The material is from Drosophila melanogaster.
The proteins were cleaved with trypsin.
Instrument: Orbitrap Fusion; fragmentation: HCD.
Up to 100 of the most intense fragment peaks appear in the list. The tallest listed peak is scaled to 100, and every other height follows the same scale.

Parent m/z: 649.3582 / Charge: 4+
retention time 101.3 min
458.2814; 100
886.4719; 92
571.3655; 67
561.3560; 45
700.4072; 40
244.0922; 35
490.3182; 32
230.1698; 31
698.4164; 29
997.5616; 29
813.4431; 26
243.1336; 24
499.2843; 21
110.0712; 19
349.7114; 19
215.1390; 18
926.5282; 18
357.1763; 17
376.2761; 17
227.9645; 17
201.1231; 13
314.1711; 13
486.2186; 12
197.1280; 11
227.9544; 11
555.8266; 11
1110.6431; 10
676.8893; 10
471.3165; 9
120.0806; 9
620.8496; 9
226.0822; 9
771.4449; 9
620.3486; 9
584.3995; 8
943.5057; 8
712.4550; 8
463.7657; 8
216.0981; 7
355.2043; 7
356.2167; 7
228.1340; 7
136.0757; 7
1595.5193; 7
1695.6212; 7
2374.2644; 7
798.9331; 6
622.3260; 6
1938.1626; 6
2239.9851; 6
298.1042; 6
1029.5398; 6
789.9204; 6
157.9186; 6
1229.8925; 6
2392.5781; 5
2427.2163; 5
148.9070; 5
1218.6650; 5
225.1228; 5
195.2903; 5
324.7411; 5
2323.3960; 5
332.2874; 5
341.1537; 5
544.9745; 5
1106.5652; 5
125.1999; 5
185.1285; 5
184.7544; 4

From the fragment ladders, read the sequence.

The precursor at m/z 649.3582 with charge 4+ has a neutral mass of 2593.404 Da.

y ladder, starting at 19.018 for water plus a proton, read from the C-terminus:
y1 376.2761: +357.2583 = K(+229.16)
y2 490.3182: +114.0421 = N
y3 561.3560: +71.0378 = A
y4 698.4164: +137.0604 = H
y5 813.4431: +115.0267 = D
y6 926.5282: +113.0851 = L/I
y7 997.5616: +71.0334 = A
y8 1110.6431: +113.0815 = L/I
MH+ - last y ion: 1483.77 = an unassigned stretch

b-ion series, N-terminus onward, starting at 1.007 (a proton):
b(n) 458.2814: +457.2741 = a gap that fits D + L/I, or E + V, or M + P, after taking off the terminal +229.16 (order open)
b(n) 571.3655: +113.0841 = L/I
b(n) 700.4072: +129.0417 = E
b(n) 771.4449: +71.0377 = A
b(n) 886.4719: +115.0270 = D

From b 886.4719, y 1110.6431 and the neutral mass: 598.30 = an unassigned stretch

So far the sequence reads <457.2741>LEAD<598.30>LALDHANK(+229.16), with masses in place of the unread parts. Any L could be I.

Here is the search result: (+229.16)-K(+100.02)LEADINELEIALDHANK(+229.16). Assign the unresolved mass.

Gap 457.2741 -> (+229.16)-K(+100.02) (457.274)
Gap 598.30 -> INELE (598.296)
The peptide's calculated mass is 2593.400 Da.

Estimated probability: 90%
Peak labels: imm. H at 110.0712, int. IA at 185.1285, int. LE-CO at 215.1390, int. NE-CO at 216.0981, int. LE-H2O at 225.1228, int. NE-H2O at 226.0822, int. IN at 228.1340, intact tag at 230.1698, int. LE at 243.1336, int. NE at 244.0922, int. LEA at 314.1711, y4++ at 349.7114, int. LEI at 356.2167, int. INE at 357.1763, y1 at 376.2761, b1 at 458.2814, y6++ at 463.7657, int. NELE at 486.2186, y2 at 490.3182, y7++ at 499.2843, y8++ at 555.8266, y3 at 561.3560, b2 at 571.3655, y9++ at 620.3486, y9++ M+1 at 620.8496, y10++ at 676.8893, y4 at 698.4164, b3 at 700.4072, b4 at 771.4449, y12-NH3++ at 789.9204, y5 at 813.4431, b5 at 886.4719, y6 at 926.5282, y7 at 997.5616, y8 at 1110.6431